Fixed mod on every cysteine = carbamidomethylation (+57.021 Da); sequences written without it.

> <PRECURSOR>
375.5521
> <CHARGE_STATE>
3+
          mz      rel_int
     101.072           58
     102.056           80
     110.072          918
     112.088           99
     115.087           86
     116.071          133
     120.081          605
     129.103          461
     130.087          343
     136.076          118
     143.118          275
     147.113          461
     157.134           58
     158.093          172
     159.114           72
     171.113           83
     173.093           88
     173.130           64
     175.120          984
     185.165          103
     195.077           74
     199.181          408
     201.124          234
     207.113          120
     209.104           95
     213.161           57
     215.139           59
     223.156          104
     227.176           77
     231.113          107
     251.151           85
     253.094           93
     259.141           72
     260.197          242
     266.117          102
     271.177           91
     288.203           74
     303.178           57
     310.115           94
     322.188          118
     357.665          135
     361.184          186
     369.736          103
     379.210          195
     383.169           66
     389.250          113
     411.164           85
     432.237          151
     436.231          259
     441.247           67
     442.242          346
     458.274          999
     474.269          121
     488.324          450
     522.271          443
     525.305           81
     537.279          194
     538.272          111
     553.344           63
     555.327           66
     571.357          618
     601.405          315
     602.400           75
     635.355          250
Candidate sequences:
* ITGDHIVITR (prob. 99%)
Modified residues: none; Chemical formula: C49H85N15O15; Theoretical neutral mass: 1123.6350 Da; Precursor error: -0.4 ppm; Bonds covered: 6 of 9; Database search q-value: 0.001; Source protein: Ribosome biogenesis protein (NCU04348, Q7RX28); Location: 348-357; Species: Neurospora crassa; Order taken from the database: I1-T2, G3-D4, I8-T9
Peaks accounted for:
175.120: y1
110.072: imm. H
488.324: y4
601.405: y5
158.093: y1-NH3
389.250: y3
369.736: y6++
112.088: imm. R-NH3
310.115: internal-GDH
411.164: internal-TGDH
259.141: y2-NH3
215.139: b2

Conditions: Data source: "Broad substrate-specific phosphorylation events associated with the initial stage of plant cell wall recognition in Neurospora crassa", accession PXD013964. Species: Neurospora crassa. Sample conditions: strain: FGSC 2489; genotype: wild type; medium: Vogel's salts, pre-grown on 2% sucrose; treatment: cellobiose; dose: 0.5%; time: 2 minute. The proteins had been digested by trypsin. Mass spectrometer: Q Exactive.